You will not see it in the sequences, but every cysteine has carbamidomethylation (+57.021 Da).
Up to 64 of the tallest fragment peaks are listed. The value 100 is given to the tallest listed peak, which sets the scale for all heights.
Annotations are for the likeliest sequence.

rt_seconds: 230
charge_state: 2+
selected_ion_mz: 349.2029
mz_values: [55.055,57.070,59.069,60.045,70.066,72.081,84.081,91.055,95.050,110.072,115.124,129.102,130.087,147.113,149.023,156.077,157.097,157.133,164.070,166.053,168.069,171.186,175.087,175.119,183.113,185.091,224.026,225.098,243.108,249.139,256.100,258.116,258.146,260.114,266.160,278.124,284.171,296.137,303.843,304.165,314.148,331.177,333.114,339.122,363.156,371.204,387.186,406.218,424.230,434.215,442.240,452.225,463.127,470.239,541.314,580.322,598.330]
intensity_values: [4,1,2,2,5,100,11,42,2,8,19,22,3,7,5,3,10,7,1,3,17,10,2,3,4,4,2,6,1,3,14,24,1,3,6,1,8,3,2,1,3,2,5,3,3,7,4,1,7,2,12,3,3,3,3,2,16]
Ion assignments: 72.081 imm V, 129.102 a(2), 598.330 y(6), 442.240 y(4), 84.081 imm K-NH3, 157.097 b(2), 110.072 imm H, 284.171 y(2), 147.113 y(1), 424.230 y(4)-H2O, 371.204 y(3), 266.160 y(2)-H2O, 225.098 internal SH, 130.087 y(1)-NH3, 541.314 y(5), 296.137 internal ASH, 580.322 y(6)-H2O, 60.045 imm S, 258.146 internal VAS, 278.124 internal ASH-H2O
Top candidate: VGVASHK - 99%
Calculated monoisotopic mass: 696.3919 Da
Intensity explained: 52%
Protein: Protein S100-A8 (S100a8, P27005)
Residues: 78-84
Organism: Mus musculus

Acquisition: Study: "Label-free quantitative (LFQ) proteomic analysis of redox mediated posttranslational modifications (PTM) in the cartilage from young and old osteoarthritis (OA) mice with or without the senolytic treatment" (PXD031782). Organism of origin: Mus musculus. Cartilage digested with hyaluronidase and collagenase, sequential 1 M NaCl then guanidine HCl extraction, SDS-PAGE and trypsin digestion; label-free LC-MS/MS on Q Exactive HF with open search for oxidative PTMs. The sample: strain: C57BL/6; material: knee joint cartilage; health: osteoarthritis (anterior cruciate ligament transection). Peptides were generated by digestion with trypsin. Tandem mass spectra were obtained on Q Exactive HF.